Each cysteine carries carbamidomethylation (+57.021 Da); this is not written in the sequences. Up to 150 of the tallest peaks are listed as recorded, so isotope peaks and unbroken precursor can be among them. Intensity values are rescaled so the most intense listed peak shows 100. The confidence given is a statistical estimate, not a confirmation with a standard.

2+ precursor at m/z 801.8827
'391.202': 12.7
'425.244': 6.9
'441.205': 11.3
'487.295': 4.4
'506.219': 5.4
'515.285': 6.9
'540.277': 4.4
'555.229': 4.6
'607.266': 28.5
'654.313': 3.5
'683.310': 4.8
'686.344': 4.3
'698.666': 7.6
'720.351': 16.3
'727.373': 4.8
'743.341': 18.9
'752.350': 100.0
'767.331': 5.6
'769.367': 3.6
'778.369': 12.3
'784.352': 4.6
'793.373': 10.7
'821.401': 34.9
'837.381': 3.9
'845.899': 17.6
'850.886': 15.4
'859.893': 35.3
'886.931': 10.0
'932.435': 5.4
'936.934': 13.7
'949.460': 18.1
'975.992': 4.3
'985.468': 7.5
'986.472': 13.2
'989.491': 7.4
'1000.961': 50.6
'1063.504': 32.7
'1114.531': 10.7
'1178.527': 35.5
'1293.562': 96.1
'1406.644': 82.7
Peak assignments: y3 (391.202), y4 (506.219), y5 (607.266), y6 (720.351), y7 (821.401), y8 (949.460), y9 (1063.504), y10 (1178.527), y11 (1293.562), y12 (1406.644), y13(2+) (752.350), b4 (425.244), b5 (540.277), b6 (654.313), y8-NH3 (932.435), y13-H2O(2+) (743.341), precursor-NH3(2+) (793.373)
Call: VPLDDNQTITDDTR
Probability correct: 99%
Modified residues: none
Molecular formula: C65H107N19O28
Precursor mass error: -1.5 ppm
Share of listed intensity explained: 66%
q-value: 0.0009
Source protein: Phosphoglycerate kinase 1, chloroplastic (PGK1, Q9LD57)
Position in protein: 103-116
Specificity: one end was not made by the enzyme

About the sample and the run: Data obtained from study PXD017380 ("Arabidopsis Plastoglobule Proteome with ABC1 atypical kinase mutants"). The origin of the sample is Arabidopsis thaliana. Conditions of this sample: strain: Col-0; time: 2.5 weeks growth; medium: soil, 16 hour photoperiod. Enzyme: trypsin. Instrument | Q Exactive.